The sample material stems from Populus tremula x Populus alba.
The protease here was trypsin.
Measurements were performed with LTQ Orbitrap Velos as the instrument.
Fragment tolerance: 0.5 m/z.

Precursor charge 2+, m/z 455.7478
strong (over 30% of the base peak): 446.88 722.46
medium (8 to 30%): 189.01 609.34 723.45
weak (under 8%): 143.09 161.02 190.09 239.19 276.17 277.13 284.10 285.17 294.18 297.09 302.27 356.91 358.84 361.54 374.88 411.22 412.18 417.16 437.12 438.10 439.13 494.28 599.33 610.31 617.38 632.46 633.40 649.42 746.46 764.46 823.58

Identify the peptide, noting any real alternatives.
STLDSIFK [very high, 99%]

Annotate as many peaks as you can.
161.02,a2
189.01,b2
284.10,b3-H2O
294.18,y2
412.18,y7^2
417.16,b4
446.88,precursor-H2O^2
494.28,y4
599.33,b6-H2O
609.34,y5
610.31,y5 iso1
722.46,y6
723.45,y6 iso1
764.46,b7

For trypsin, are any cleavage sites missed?
None.

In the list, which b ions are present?
b2, b4 and b7.